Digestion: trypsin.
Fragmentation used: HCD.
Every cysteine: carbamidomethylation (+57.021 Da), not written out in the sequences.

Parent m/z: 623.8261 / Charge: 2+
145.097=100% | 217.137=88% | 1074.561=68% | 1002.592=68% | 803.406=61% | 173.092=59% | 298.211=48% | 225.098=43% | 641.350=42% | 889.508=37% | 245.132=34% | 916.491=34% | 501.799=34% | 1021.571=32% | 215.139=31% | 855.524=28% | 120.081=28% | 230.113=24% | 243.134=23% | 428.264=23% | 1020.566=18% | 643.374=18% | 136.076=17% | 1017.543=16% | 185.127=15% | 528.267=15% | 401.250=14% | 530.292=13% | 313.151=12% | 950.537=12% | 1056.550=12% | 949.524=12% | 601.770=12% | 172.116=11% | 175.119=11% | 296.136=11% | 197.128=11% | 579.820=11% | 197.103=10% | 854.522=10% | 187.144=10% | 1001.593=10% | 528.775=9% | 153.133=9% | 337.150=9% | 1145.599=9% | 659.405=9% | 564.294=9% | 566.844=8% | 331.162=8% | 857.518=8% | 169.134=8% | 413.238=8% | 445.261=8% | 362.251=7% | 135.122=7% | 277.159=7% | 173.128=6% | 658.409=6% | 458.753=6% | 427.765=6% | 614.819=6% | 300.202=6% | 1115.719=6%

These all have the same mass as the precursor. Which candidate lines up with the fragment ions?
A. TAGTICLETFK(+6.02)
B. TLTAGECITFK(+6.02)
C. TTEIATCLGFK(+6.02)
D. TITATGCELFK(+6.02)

Final answer: A, TAGTICLETFK(+6.02). Matching the b and y ions to the spectrum gives 14 for A, 6 for B, 3 for C and 4 for D.

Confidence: very high
Annotation: 153.133 -> y1; 300.202 -> y2; 401.250 -> y3; 530.292 -> y4; 643.374 -> y5; 803.406 -> y6; 916.491 -> y7; 458.753 -> y7++; 1017.543 -> y8; 1074.561 -> y9; 1145.599 -> y10; 173.092 -> b2; 230.113 -> b3; 331.162 -> b4; 135.122 -> y1-H2O; 1056.550 -> y9-H2O; 528.775 -> y9-H2O++; 564.294 -> y10-H2O++; 313.151 -> b4-H2O; 145.097 -> a2; 614.819 -> prec-H2O++; 120.081 -> F immonium